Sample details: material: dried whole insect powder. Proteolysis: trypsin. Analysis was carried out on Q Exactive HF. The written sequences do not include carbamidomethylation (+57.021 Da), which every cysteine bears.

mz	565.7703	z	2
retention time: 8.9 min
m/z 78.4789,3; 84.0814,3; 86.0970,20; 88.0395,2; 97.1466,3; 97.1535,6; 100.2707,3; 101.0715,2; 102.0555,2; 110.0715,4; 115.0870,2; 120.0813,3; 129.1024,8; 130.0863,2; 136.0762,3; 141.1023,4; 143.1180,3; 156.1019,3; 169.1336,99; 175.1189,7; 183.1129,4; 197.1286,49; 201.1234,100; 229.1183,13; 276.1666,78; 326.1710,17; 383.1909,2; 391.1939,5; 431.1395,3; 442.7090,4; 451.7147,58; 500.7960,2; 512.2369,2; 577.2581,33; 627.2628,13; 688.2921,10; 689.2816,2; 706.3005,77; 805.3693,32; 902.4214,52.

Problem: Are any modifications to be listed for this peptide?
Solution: The answer is no.

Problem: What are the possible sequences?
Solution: DIPVEGEDTR (99%)

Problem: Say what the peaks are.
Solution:
175.1189: y1
276.1666: y2
391.1939: y3
577.2581: y5
706.3005: y6
805.3693: y7
902.4214: y8
451.7147: y8^2+
229.1183: b2
326.1710: b3
688.2921: y6-H2O
442.7090: y8-H2O^2+
88.0395: a1
201.1234: a2
169.1336: internal-PV-CO
197.1286: internal-PV
383.1909: internal-PVEG
431.1395: internal-EGED
512.2369: internal-PVEGE
627.2628: internal-PVEGED
86.0970: imm(L/I)
102.0555: imm(E)

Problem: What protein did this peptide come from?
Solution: Vitellogenin B (A0A4Y5R7W2, Locusta migratoria), residues 1337 to 1346.

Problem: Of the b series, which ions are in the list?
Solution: b2 and b3.

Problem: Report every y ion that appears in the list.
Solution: y1, y2, y3, y5, y6, y7 and y8.

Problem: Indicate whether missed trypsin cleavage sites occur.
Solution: None present.